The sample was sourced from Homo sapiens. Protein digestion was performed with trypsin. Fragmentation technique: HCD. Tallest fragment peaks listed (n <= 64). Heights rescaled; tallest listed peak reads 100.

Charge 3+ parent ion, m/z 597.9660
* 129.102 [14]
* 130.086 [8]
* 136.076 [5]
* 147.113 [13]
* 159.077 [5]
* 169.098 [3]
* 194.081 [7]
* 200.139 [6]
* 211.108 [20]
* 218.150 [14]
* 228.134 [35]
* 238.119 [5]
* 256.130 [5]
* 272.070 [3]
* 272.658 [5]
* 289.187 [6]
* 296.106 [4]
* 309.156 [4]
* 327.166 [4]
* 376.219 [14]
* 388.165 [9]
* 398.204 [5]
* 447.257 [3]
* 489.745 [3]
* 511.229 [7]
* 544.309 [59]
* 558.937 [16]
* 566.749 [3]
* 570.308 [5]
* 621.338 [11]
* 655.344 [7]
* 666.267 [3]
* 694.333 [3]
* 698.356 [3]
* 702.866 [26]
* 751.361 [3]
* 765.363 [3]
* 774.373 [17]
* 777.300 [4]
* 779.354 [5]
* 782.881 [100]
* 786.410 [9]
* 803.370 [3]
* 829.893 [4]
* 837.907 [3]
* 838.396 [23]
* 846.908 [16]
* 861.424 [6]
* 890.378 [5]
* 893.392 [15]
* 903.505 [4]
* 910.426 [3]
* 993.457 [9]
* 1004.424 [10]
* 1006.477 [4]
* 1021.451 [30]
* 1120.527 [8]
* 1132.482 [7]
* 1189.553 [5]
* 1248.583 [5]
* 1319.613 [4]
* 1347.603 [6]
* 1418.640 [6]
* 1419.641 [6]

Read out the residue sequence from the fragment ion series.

With m/z 597.9660 and charge 3+, the precursor has a neutral mass of 1790.876 Da.

Reading from the C-terminal end, the y series starts at water plus a proton (19.018):
y1 147.113: +128.095 = K
y2 218.150: +71.037 = A
y3 289.187: +71.037 = A
y4 376.219: +87.032 = S
y5 447.257: +71.038 = A
y6 544.309: +97.052 = P
y8 786.410: +242.101 = possibly N + Q
Subtract the last y ion from the whole peptide (MH+): 1005.47 = an unassigned stretch

The b series is read from the N-terminus and starts from a proton (1.007):
b2 228.134: +227.127 = possibly A + R, or L/I + N, or Q + V
b3 388.165: +160.031 = C(+57.02)
b? 893.392: +505.227 = an unassigned stretch
b? 1006.477: +113.085 = L/I
b? 1120.527: +114.050 = N
b? 1248.583: +128.056 = Q

Reading, N- to C-terminus: (227.127 Da)C[+57.0215](505.227 Da)LNQPASAAK (unresolved stretches are given as masses). L stands for leucine or isoleucine, which have the same mass.

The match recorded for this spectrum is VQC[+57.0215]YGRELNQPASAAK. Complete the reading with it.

The gap of 227.127 is VQ, calculated 227.127.
The gap of 505.227 is YGRE, calculated 505.228.
Whole peptide: calculated 1790.873 Da, measured 1790.876.

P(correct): 0.99
Matched peaks: [(782.881, "y14++"), (544.309, "y6"), (228.134, "b2"), (702.866, "y13++"), (838.396, "y15-NH3++"), (211.108, "b2-NH3"), (774.373, "y14-NH3++"), (846.908, "y15++"), (893.392, "b7"), (129.102, "y1-H2O"), (218.150, "y2"), (376.219, "y4"), (147.113, "y1"), (621.338, "y12++"), (786.410, "y8"), (388.165, "b3"), (1120.527, "b9"), (130.086, "y1-NH3"), (655.344, "y7-NH3"), (200.139, "a2"), (289.187, "y3"), (779.354, "b14-NH3++"), (1248.583, "b10"), (238.119, "internal PAS-H2O"), (272.658, "y6++"), (136.076, "Y immonium"), (159.077, "internal AS"), (398.204, "internal PASAA"), (256.130, "internal PAS"), (1006.477, "b8"), (327.166, "internal PASA"), (837.907, "y15-H2O++"), (447.257, "y5"), (169.098, "internal PA")]